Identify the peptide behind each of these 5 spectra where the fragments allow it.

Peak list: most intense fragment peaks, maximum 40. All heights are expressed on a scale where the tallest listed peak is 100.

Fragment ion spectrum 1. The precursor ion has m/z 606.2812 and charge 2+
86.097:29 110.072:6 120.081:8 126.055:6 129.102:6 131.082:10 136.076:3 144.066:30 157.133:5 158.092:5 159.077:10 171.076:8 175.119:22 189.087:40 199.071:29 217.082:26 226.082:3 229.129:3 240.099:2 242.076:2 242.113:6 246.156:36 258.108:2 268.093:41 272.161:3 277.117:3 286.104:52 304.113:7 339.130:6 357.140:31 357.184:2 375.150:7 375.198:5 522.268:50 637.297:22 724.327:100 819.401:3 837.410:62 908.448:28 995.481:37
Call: DTSALSDFEAR - more likely than not, 75%
Peak annotations:
86.097,L/I immonium
120.081,F immonium
131.082,SA-CO internal
158.092,y1-NH3
159.077,SA internal
175.119,y1
189.087,a2
199.071,b2-H2O
217.082,b2
229.129,y2-NH3
246.156,y2
272.161,SAL internal
277.117,FE internal
286.104,b3-H2O
304.113,b3
357.140,b4-H2O
357.184,y3-H2O
375.150,b4
375.198,y3
522.268,y4
637.297,y5
724.327,y6
819.401,y7-H2O
837.410,y7
908.448,y8
995.481,y9

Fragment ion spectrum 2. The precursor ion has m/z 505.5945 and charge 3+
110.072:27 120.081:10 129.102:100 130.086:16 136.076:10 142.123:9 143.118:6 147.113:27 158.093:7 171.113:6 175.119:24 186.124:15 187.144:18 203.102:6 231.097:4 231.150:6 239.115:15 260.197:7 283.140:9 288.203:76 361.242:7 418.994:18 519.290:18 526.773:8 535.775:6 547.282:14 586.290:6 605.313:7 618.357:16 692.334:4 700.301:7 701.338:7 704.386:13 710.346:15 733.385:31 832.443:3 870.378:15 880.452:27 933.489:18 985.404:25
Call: ITETHTQVEDTLK - more likely than not, 75%
Peak annotations:
110.072,H immonium
129.102,y1-H2O
130.086,y1-NH3
147.113,y1
187.144,a2
260.197,y2
361.242,y3
526.773,y9-H2O++
535.775,y9++
586.290,y10++
605.313,y5
692.334,y12-H2O++
701.338,y12++
704.386,y6
832.443,y7
933.489,y8

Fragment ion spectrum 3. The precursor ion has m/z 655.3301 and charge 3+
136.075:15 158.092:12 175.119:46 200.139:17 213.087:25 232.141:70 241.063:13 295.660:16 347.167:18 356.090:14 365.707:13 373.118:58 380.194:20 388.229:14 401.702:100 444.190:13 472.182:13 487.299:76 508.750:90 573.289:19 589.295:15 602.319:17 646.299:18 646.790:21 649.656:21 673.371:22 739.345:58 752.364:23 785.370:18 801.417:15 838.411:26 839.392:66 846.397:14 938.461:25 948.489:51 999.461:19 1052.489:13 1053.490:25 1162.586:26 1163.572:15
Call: RYNRPDVDFQADVGGVR - more likely than not, 75%
Peak annotations:
136.075,Y immonium
158.092,y1-NH3
175.119,y1
213.087,PD internal
295.660,b4++
388.229,y4
401.702,b6++
487.299,y5
508.750,b8++
573.289,b4-NH3
649.656,parent-NH3+++
739.345,b12++
785.370,b6-NH3
801.417,y8
948.489,y9
999.461,b8-NH3
1162.586,y11

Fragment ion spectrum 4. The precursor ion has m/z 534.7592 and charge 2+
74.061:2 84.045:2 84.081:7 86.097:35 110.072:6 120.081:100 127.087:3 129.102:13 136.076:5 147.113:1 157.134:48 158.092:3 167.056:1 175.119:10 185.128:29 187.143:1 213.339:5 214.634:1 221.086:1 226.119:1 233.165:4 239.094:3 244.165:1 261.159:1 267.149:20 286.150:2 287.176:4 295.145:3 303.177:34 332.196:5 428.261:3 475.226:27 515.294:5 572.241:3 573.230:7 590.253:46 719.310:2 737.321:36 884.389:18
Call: ALFFDGDGAR - more likely than not, 75%
Peak annotations:
86.097,L/I immonium
120.081,F immonium
157.134,a2
158.092,y1-NH3
175.119,y1
185.128,b2
233.165,LF-CO internal
261.159,LF internal
267.149,FF-CO internal
286.150,y3-NH3
295.145,FF internal
303.177,y3
332.196,b3
475.226,y5
572.241,y6-H2O
573.230,y6-NH3
590.253,y6
719.310,y7-H2O
737.321,y7
884.389,y8

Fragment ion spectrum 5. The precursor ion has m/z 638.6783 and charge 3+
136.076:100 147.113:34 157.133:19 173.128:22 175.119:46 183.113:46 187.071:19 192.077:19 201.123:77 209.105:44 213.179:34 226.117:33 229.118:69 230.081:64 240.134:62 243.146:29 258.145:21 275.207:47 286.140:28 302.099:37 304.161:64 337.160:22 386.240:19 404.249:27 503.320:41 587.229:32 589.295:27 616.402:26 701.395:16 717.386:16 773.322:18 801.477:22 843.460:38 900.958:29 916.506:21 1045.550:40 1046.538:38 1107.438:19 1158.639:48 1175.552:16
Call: LDGEVNKLEDNALVEKK - more likely than not, 75%
Peak annotations:
147.113,y1
187.071,GE internal
201.123,a2
229.118,b2
243.146,NK internal
258.145,a3
275.207,y2
286.140,b3
302.099,DGE internal
386.240,y3-H2O
404.249,y3
503.320,y4
616.402,y5
801.477,y7
843.460,y15++
900.958,y16++
916.506,y8
1045.550,y9
1158.639,y10

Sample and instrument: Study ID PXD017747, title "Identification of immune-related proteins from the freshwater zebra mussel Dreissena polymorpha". Organism(s): Dreissena polymorpha. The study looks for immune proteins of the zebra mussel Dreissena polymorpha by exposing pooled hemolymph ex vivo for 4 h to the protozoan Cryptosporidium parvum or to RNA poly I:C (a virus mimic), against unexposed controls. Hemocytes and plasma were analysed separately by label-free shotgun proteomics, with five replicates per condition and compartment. Proteins were subjected to digestion with trypsin. MS used: Q Exactive HF.